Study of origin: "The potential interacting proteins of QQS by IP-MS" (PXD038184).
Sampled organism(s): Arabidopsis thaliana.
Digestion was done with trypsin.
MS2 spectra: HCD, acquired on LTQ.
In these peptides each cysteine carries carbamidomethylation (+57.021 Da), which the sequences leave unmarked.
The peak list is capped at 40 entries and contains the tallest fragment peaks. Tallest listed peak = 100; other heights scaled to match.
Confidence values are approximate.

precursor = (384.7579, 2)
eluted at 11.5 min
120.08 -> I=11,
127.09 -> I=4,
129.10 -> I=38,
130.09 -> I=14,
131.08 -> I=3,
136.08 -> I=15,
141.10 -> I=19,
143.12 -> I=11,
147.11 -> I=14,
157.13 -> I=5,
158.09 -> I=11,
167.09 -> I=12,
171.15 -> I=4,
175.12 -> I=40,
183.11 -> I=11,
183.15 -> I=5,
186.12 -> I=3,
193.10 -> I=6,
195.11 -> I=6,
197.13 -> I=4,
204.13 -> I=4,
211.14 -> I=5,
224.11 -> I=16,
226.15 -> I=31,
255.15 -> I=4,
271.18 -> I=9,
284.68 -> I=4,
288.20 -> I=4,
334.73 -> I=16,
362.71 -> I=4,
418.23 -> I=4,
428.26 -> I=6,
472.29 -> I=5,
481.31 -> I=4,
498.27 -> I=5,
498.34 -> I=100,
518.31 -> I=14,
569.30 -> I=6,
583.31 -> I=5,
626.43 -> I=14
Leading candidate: KPAALIR
Chance of being right: 45%
Next best: nothing close
Observed mass: 767.501 Da
Assigned peaks: 158.09 y1-NH3, 175.12 y1, 226.15 b2, 271.18 y2-NH3, 288.20 y2, 481.31 b5